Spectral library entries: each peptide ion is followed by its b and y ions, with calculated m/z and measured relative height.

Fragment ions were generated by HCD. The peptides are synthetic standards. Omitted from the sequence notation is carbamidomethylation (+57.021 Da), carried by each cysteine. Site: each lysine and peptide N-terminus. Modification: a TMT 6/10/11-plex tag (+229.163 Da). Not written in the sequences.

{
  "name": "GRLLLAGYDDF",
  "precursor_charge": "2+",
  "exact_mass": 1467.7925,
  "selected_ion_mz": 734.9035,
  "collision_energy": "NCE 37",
  "mzs": [166.086,281.113,391.776,396.140,427.295,443.293,455.805,537.337,556.377,594.851,652.364,669.461,687.262,782.545,853.582,910.604,1073.667,1188.694,1303.721],
  "intensities": [0.17,0.10,0.11,0.02,0.12,0.06,0.21,0.12,0.03,1.00,0.80,0.07,0.01,0.09,0.06,0.13,0.03,0.07,0.05],
  "assignment": ["y1","y2","b5²⁺","y3","b6²⁺","b2","b7²⁺","b8²⁺","b3","b9²⁺","b10²⁺","b4","y6","b5","b6","b7","b8","b9","b10"]
}

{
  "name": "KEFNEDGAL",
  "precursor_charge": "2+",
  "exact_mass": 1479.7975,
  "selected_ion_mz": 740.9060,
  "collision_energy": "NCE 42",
  "mzs": [132.102,203.139,489.295,553.816,587.428,611.329,639.840,675.359,716.471,863.539,977.582,1106.625,1221.652,1278.673],
  "intensities": [0.14,0.06,0.34,0.24,0.11,1.00,0.42,0.05,0.07,0.03,0.05,0.02,0.03,0.02],
  "assignment": ["y1","y2","b4²⁺","b5²⁺","b1","b6²⁺","b7²⁺","b8²⁺","b2","b3","b4","b5","b6","b7"]
}

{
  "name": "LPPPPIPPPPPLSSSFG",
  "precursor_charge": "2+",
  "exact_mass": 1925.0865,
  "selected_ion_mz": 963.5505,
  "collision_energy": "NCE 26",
  "mzs": [223.108,343.254,440.307,484.204,791.393,844.549,888.446,941.602,985.499,1082.552,1442.897,1583.847],
  "intensities": [0.01,0.08,0.02,0.01,0.03,1.00,0.16,0.04,0.06,0.45,0.01,0.02],
  "assignment": ["y2","b1","b2","y5","y8","b6","y9","b7","y10","y11","b12","y16"]
}